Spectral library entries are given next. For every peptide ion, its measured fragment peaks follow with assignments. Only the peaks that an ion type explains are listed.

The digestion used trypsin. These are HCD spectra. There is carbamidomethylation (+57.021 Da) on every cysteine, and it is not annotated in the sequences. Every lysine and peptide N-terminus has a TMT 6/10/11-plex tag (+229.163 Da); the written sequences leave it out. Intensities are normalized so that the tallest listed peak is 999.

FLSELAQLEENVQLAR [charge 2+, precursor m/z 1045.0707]
158.091	70	y1-NH3
175.118	406	y1
200.102	52	internal AQ
229.128	67	y2-NH3
230.169	999	whole tag
242.148	48	internal QL
243.132	58	internal EL
246.154	73	y2
313.185	63	internal LAQ
330.164	44	internal LSE
342.211	41	y3-NH3
349.241	377	a1
359.238	70	y3
377.236	795	b1
462.325	138	a2
470.269	43	y4-NH3
487.295	88	y4
490.319	382	b2
549.356	70	a3
559.340	45	b3-H2O
577.350	296	b3
586.363	87	y5
678.397	239	a4
683.378	98	y6-NH3
688.381	100	b4-H2O
700.404	285	y6
706.392	805	b4
791.480	113	a5
819.475	555	b5
829.446	292	y7
890.511	465	b6
958.487	196	y8
990.575	72	a7
1018.569	507	b7
1036.065	80	parent-H2O^2
1071.571	252	y9
1131.652	160	b8
1181.618	58	y10-H2O
1182.603	84	y10-NH3
1199.629	234	y10
1260.694	138	b9
1270.665	490	y11
1383.748	408	y12
1389.735	84	b10
1494.779	41	y13-H2O
1503.777	89	b11
1512.789	185	y13
1599.820	512	y14
1712.903	356	y15
Confidence: firm, 99%